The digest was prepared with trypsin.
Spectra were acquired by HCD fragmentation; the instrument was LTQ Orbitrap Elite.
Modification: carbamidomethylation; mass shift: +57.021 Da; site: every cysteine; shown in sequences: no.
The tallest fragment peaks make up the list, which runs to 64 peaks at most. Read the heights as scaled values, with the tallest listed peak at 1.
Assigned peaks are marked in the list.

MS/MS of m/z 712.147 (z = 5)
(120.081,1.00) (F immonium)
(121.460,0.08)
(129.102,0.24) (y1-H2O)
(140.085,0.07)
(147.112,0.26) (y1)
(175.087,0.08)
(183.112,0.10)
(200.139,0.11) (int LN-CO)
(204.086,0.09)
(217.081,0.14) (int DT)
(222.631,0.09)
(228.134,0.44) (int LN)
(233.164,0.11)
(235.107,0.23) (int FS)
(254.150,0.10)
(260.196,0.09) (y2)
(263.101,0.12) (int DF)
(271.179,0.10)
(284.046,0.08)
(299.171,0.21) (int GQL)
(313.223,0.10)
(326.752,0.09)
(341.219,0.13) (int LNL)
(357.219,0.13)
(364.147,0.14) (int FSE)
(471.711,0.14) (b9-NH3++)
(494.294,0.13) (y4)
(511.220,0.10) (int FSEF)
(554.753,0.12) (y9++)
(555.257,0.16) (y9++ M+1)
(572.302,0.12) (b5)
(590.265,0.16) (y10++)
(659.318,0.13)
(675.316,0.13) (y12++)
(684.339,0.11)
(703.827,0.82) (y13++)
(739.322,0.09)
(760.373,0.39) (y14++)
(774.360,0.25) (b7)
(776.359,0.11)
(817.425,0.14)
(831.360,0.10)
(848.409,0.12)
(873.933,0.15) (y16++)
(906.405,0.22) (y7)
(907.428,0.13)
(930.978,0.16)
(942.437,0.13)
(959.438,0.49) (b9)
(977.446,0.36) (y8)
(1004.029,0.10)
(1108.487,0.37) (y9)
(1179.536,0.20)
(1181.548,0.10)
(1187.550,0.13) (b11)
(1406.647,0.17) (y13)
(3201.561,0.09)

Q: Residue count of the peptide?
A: It contains 32 residues.

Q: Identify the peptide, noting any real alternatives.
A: KLDTNSDGQLDFSEFLNLIGGLAMACHDSFLK
Confidence in the match: secure, 99%